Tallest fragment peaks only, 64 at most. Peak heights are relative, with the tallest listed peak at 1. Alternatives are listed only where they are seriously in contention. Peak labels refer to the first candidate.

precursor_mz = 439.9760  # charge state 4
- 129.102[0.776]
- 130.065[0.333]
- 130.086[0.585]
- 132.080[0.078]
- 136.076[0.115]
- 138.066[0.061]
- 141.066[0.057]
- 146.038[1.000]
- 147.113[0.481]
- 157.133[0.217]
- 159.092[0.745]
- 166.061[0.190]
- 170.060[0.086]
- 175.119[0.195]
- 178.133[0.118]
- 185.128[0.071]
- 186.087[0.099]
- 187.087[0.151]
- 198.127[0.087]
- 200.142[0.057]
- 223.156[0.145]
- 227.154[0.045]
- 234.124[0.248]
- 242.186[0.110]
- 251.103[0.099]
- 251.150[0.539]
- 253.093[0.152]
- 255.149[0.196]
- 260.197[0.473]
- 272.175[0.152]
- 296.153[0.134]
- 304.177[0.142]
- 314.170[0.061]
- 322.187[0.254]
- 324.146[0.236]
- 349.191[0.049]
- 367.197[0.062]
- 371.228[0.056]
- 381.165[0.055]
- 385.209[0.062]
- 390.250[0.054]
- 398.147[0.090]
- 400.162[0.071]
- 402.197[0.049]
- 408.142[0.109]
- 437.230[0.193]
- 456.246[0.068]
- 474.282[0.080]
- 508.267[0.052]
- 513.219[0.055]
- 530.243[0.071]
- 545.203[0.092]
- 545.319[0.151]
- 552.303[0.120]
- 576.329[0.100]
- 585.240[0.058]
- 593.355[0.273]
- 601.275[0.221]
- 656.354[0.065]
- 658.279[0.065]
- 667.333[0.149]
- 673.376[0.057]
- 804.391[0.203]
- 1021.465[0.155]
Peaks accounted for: y1-H2O (129.102), y1-NH3 (130.086), immonium Y (136.076), y1 (147.113), a2 (157.133), immonium W (159.092), b2 (185.128), y2-H2O (242.186), y2 (260.197), b3-H2O (304.177), b3 (322.187), y3-H2O (371.228), FHD internal (400.162), DYE internal (408.142), LHW internal (437.230), b4 (508.267), HDYE internal (545.203), y4 (552.303), y5 (667.333), y6 (804.391)
Best candidate: ALHWLANFHDYELK - 99%
Molecular formula: C84H117N21O21; Intensity explained: 44%; Bonds covered: 8 of 13; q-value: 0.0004; Source protein: UDP-glucose 6-dehydrogenase (BG04_3430, A0A0B6AK39); Taxon: Priestia megaterium; Stretches of unproven order: A1-L2, L5-F8, Y11-E12

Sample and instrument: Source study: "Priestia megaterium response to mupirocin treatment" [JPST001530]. Sample species: Priestia megaterium NBRC 15308 = ATCC 14581. Experimental condition: strain: NBRC 15308 (ATCC 14581). The proteins were cleaved with trypsin. Spectrometer: Q Exactive.